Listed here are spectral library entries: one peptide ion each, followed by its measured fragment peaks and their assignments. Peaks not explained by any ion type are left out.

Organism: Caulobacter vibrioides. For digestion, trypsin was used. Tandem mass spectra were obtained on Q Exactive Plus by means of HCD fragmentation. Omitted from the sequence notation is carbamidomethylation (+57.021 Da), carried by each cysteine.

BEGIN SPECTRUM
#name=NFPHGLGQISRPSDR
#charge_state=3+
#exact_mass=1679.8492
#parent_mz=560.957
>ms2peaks
    120.081 = 339 (imm F)
    143.117 = 23 (int GL-CO)
    158.092 = 24 (y1-NH3)
    171.112 = 25 (int GL)
    175.119 = 400 (y1)
    195.087 = 30 (int HG)
    207.124 = 101 (int PH-CO)
    234.124 = 748 (a2)
    235.119 = 323 (int PH)
    245.091 = 21 (b2-NH3)
    262.118 = 87 (b2)
    292.139 = 28 (int PHG)
    359.172 = 46 (b3)
    441.569 = 755 (y12 3+)
    473.920 = 348 (y13 3+)
    508.268 = 86 (y9 2+)
    517.267 = 36 (b10-H2O 2+)
    526.271 = 138 (b10 2+)
    555.284 = 51 (prec-NH3 3+)
    564.810 = 97 (y10 2+)
    584.313 = 17 (y11-H2O 2+)
    584.809 = 24 (y11-NH3 2+)
    593.320 = 999 (y11 2+)
    652.842 = 33 (b12 2+)
    653.339 = 70 (y12-NH3 2+)
    661.849 = 446 (y12 2+)
    700.338 = 47 (y6-NH3)
    701.368 = 107 (y13-H2O 2+)
    701.867 = 145 (y13-NH3 2+)
    710.376 = 948 (y13 2+)
    813.425 = 19 (y7-NH3)
    998.509 = 20 (y9-NH3)
    1168.614 = 35 (y11-NH3)
END SPECTRUM
Match probability: 99%

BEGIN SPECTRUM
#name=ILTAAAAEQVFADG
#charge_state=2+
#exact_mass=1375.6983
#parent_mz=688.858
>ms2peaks
    101.072 = 102 (imm Q)
    102.056 = 44 (imm E)
    115.087 = 32 (int AA-CO)
    120.081 = 999 (imm F)
    143.081 = 42 (int AA)
    159.077 = 51 (int AD-CO)
    173.056 = 128 (y2-H2O)
    187.071 = 223 (int AD)
    191.066 = 232 (y2)
    191.118 = 51 (int FA-CO)
    199.181 = 172 (a2)
    215.139 = 35 (int LT)
    219.112 = 195 (int FA)
    227.175 = 169 (b2)
    244.129 = 45 (int TAA)
    247.144 = 43 (int VF)
    262.102 = 114 (y3)
    318.181 = 48 (int VFA)
    334.140 = 47 (int FAD)
    357.213 = 53 (int LTAA)
    470.299 = 39 (b5)
    541.332 = 52 (b6)
    612.377 = 36 (b7)
    851.462 = 41 (b9-H2O)
    869.471 = 116 (b9)
END SPECTRUM
Match probability: 99%